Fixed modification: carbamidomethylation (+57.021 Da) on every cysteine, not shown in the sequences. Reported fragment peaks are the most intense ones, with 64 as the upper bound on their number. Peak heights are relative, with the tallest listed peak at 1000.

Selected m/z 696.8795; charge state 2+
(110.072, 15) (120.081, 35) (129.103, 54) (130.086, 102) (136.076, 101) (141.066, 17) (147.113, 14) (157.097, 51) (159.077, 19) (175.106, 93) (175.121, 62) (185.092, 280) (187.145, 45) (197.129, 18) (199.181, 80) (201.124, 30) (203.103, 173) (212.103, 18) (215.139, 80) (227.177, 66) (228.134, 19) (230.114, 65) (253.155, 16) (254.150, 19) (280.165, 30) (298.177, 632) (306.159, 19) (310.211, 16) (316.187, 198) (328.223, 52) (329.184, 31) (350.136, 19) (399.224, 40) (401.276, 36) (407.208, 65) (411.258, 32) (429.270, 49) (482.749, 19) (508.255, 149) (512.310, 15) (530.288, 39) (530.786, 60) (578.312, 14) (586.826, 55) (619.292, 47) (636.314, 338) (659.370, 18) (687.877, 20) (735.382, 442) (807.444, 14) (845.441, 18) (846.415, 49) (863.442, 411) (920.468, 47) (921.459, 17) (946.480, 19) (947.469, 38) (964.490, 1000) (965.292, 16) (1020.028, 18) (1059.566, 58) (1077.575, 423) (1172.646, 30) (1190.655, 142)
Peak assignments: 175.121 y1 +R, 306.159 y2 +M, 407.208 y3 +T, 508.255 y4 +T, 636.314 y5 +Q, 735.382 y6 +V, 863.442 y7 +Q, 964.490 y8 +T, 482.749 y8++, 1077.575 y9 +L, 1190.655 y10 +L, 203.103 b2 +TT, 316.187 b3 +L, 429.270 b4 +L, 619.292 y5-NH3, 846.415 y7-NH3, 946.480 y8-H2O, 947.469 y8-NH3, 1059.566 y9-H2O, 530.288 y9-H2O++, 1172.646 y10-H2O, 586.826 y10-H2O++, 185.092 b2-H2O, 298.177 b3-H2O, 411.258 b4-H2O, 512.310 b5-H2O, 175.106 a2, 401.276 a4, 687.877 parent-H2O++, 187.145 internal TL-CO, 197.129 internal TL-H2O, 199.181 internal LL-CO, 212.103 internal TQ-H2O, 215.139 internal TL, 227.177 internal LL, 228.134 internal QV, 230.114 internal TQ, 310.211 internal TLL-H2O, 328.223 internal TLL, 329.184 internal TQV
Top candidate: TTLLTQVQTTMR 99%
Chemical formula: C58H105N17O20S
Matched intensity: 87%
Protein match: Dynactin subunit 2 (DCTN2, Q13561)
Taxon: Homo sapiens
Neutral mass: 1391.744 Da
Order not fixed by the main ion series: none

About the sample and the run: Sample species: Homo sapiens. Tandem mass spectra were obtained by HCD.